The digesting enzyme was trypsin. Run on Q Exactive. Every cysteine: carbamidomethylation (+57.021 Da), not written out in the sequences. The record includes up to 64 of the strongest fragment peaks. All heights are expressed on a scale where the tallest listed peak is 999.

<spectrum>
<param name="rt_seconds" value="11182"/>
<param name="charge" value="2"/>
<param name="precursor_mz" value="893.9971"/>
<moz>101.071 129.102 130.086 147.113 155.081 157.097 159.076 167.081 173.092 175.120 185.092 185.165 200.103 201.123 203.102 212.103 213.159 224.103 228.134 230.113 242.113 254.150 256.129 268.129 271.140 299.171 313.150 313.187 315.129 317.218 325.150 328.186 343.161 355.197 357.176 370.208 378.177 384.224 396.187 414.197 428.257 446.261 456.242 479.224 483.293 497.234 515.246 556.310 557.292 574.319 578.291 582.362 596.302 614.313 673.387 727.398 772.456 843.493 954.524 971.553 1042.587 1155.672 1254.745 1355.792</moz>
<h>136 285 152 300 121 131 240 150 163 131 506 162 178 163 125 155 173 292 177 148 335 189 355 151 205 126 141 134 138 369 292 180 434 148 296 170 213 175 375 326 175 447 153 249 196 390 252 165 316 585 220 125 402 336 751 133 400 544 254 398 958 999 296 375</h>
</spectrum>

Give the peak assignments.
147.113 y1, 317.218 y3, 446.261 y4, 574.319 y5, 673.387 y6, 772.456 y7, 843.493 y8, 971.553 y9, 1042.587 y10, 1155.672 y11, 1254.745 y12, 1355.792 y13, 159.076 b2, 129.102 y1-H2O, 130.086 y1-NH3, 556.310 y5-H2O, 557.292 y5-NH3, 954.524 y9-NH3, 242.113 b3-H2O, 343.161 b4-H2O, 414.197 b5-H2O, 515.246 b6-H2O, 614.313 b7-H2O, 727.398 b8-H2O, 155.081 internal TA-H2O, 173.092 internal TA, 185.092 internal TT-H2O, 185.165 internal VL-CO, 200.103 internal AQ, 201.123 internal TV, 203.102 internal TT, 213.159 internal VL, 228.134 internal VQ, 271.140 internal AQA, 299.171 internal QAV, 313.187 internal LAQ, 315.129 internal QEG, 357.176 internal VQE, 370.208 internal AQAV, 384.224 internal LAQA, 456.242 internal VVQE, 101.071 imm. Q

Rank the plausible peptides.
GTTTATVLAQAVVQEGLK
Certainty: very high

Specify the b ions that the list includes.
b2.

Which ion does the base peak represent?
m/z 1155.672 represents y11, namely the last 11 residues (LAQAVVQEGLK), charge 1+.

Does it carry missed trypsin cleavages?
None were missed.